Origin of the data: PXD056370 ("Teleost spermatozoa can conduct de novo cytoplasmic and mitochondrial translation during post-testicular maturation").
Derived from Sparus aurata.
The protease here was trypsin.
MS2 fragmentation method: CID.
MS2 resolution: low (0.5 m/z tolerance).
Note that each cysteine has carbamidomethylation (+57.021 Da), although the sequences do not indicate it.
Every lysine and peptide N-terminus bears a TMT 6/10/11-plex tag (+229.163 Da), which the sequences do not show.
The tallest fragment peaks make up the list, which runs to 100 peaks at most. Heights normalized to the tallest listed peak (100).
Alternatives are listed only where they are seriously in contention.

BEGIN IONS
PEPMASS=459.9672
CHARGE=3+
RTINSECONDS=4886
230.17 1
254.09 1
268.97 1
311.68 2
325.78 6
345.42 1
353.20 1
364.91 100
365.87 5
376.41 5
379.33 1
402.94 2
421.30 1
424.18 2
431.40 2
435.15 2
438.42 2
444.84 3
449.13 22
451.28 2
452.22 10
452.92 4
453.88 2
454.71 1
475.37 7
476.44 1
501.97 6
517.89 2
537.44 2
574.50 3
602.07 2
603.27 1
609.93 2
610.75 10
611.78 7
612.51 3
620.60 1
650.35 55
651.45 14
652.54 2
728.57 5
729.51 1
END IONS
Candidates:
1) GHLLPGVVK (confidence 90%)
Mods: only the fixed ones
Elemental formula: C59[13C]8H114N14[15N]2O14
Calculated mass: 1376.8910 Da
Error: -8.1 ppm
Backbone bonds with an ion: 4 of 8
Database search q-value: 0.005
Protein: Protein Flattop (cfap126, A0A671TSV2)
Position in protein: 63-71
Observed mass: 1376.880 Da
Stretches of unproven order: G1-L4, P5-G6
Annotation: b4(2+) 325.78, y5(2+) 364.91, y1 376.41, b7(2+) 452.22, y2 475.37, y2+i 476.44, b8(2+) 501.97, y3 574.50, b4 650.35, b4+i 651.45, y5 728.57